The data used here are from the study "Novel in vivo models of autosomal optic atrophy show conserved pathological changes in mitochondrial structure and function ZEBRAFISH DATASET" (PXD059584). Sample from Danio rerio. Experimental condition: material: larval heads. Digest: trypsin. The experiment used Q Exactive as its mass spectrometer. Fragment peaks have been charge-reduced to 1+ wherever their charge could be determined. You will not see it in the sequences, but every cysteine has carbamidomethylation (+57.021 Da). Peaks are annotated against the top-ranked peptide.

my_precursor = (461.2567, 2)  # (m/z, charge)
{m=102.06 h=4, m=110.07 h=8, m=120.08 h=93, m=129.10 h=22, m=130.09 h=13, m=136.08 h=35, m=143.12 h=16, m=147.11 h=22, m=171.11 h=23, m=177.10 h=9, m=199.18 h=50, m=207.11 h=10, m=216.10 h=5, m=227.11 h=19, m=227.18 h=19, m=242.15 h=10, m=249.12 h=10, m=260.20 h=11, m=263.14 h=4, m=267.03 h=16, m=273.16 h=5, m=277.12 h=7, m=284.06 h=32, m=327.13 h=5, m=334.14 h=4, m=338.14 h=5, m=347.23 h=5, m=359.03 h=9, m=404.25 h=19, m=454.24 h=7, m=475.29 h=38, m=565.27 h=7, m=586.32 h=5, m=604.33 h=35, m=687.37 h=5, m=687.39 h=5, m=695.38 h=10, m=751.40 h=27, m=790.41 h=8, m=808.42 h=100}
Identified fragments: 147.11 [y1 +K] | 260.20 [y2 +I] | 347.23 [y3 +S] | 404.25 [y4 +G] | 475.29 [y5 +A] | 604.33 [y6 +E] | 751.40 [y7 +F] | 808.42 [y8 +G] | 171.11 [b2 +LG] | 129.10 [y1-H2O] | 130.09 [y1-NH3] | 586.32 [y6-H2O] | 790.41 [y8-H2O] | 143.12 [a2] | 216.10 [internal AGS] | 249.12 [internal FE-CO] | 277.12 [internal FE] | 334.14 [internal GFE] | 102.06 [Imm-E] | 120.08 [Imm-F]
Sequence: LGFEAGSIK
How sure: 50%
Other candidates: LGFEAGSLK (50%)
Precursor neutral mass: 920.499 Da